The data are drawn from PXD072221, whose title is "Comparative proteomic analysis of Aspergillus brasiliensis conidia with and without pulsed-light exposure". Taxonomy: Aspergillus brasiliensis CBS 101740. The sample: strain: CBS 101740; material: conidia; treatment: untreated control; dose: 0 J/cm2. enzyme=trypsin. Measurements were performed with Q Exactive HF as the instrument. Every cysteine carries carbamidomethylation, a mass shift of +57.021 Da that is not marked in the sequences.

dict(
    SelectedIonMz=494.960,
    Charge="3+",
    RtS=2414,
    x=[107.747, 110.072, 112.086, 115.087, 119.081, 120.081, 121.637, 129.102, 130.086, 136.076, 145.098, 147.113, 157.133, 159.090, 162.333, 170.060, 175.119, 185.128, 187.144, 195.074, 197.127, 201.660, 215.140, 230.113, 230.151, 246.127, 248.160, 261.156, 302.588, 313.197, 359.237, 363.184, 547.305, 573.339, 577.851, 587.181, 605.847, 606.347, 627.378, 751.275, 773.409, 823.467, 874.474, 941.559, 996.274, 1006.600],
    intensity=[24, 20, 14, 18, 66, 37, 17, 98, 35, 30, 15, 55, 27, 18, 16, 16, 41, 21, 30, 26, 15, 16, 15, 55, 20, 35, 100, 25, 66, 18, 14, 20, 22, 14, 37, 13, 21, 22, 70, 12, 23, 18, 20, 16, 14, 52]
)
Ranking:
1. TQVGRPLAIALDTK, probability 0.99
PTMs: none | Calculated monoisotopic mass: 1481.8566 Da | Bonds covered: 8 of 13 | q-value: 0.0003 | Species: Aspergillus brasiliensis | Order taken from the database: T1-Q2, G4-R5, P6-A8, A10-L11
Fragment annotation:
ion	m/z
immonium R-NH3	112.086
y1-H2O	129.102
y1-NH3	130.086
y1	147.113
b2	230.113
y2-H2O	230.151
y2	248.160
int VGR	313.197
y3	363.184
y5	547.305
y11^2	577.851
y12^2	627.378
b8	823.467
y9	941.559